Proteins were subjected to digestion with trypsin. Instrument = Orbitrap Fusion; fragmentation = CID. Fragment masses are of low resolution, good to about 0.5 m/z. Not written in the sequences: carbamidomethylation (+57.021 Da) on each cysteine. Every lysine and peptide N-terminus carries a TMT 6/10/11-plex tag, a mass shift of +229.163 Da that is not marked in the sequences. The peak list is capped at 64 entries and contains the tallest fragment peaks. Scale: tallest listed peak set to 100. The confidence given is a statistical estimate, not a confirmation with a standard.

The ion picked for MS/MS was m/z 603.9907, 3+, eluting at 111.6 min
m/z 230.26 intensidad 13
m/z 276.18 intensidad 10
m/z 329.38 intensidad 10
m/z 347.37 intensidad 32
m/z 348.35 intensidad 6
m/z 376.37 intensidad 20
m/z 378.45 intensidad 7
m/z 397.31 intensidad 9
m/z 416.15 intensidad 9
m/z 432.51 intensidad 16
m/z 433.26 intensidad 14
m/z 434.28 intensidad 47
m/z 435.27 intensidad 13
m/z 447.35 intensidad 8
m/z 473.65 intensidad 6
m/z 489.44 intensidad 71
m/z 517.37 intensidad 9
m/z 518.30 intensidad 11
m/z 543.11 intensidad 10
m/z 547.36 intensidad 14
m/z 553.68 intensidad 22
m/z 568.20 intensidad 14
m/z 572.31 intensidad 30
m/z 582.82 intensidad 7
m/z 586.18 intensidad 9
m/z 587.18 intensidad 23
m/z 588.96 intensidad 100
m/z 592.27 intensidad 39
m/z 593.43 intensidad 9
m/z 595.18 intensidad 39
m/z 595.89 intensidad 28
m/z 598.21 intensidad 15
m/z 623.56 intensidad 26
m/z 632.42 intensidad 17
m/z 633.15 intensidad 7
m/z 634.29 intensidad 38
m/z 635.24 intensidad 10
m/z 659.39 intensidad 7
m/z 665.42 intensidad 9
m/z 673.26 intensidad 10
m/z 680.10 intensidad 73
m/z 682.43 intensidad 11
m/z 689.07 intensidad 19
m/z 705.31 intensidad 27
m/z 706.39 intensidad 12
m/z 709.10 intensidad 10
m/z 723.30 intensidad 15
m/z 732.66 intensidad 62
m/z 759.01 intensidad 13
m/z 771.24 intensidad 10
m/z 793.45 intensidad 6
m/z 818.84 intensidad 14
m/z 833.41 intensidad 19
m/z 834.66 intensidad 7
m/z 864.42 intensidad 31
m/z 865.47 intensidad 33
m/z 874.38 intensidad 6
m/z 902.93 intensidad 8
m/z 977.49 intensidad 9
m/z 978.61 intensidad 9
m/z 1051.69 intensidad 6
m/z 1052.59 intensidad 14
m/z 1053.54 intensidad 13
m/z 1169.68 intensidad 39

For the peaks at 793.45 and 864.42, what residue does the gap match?
Subtraction gives 70.97, which matches the residue mass of alanine (A) (71.04).

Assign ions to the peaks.
y(2) at 276.18; y(3) at 347.37; y(4) at 434.28; y(5) at 547.36; y(6) at 634.29; y(7) at 705.31; y(8) at 833.41; y(9)²⁺ at 473.65; b(3) at 517.37; b(5) at 793.45; b(6) at 864.42; b(7) at 977.49; b(7)²⁺ at 489.44; b(8)²⁺ at 553.68; b(9)²⁺ at 588.96; b(10)²⁺ at 632.42; b(11)²⁺ at 689.07; b(12)²⁺ at 732.66; b(14)²⁺ at 818.84; y(4)-H2O at 416.15; b(10)-H2O²⁺ at 623.56; b(11)-H2O²⁺ at 680.10; b(13)-H2O²⁺ at 759.01; p-H2O³⁺ at 598.21; y(4) 13C at 435.27; y(6) 13C at 635.24; y(7) 13C at 706.39

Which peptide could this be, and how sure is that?
SAEFEALQASISATR (prob. 99%)